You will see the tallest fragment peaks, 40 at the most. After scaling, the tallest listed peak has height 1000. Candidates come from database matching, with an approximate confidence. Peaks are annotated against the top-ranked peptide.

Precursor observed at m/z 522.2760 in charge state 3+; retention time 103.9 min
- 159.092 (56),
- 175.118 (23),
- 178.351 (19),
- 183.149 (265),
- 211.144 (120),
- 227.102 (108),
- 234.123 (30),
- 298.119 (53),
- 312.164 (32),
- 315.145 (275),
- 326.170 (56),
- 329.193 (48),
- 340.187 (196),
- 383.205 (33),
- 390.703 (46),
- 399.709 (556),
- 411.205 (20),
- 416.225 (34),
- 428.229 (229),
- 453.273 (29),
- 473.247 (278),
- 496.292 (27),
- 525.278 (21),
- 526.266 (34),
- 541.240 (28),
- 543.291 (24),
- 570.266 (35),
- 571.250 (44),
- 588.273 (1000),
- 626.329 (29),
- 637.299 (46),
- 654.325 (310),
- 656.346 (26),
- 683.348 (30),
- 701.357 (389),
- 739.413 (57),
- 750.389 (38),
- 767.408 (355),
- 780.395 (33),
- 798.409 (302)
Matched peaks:
* 175.118 = y1 +R
* 329.193 = y3 +PG
* 416.225 = y4 +S
* 473.247 = y5 +G
* 588.273 = y6 +N(+0.98)
* 701.357 = y7 +L
* 798.409 = y8 +P
* 399.709 = y8++
* 315.145 = b2 +WQ
* 428.229 = b3 +I
* 525.278 = b4 +P
* 654.325 = b5 +E
* 767.408 = b6 +I
* 312.164 = y3-NH3
* 570.266 = y6-H2O
* 571.250 = y6-NH3
* 683.348 = y7-H2O
* 780.395 = y8-H2O
* 390.703 = y8-H2O++
* 298.119 = b2-NH3
* 411.205 = b3-NH3
* 637.299 = b5-NH3
* 750.389 = b6-NH3
* 626.329 = a5
* 739.413 = a6
* 183.149 = int(IP-CO)
* 211.144 = int(IP)
* 227.102 = int(PE)
* 326.170 = int(PLN(+0.98))
* 340.187 = int(IPE)
* 453.273 = int(IPEI)
* 159.092 = immonium W
Candidate: WQIPEIPLN(+0.98)GSPGR
Conf.: confident, 99%
Next best: none close
Mods: deamidation on N9 | Elemental formula: C71H109N19O21 | Precursor mass error: +1.0 ppm | Bonds covered: 11 of 13 | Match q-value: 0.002 | Measured neutral mass: 1563.806 Da

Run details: The sample analysed here came from Arabidopsis thaliana. enzyme=trypsin.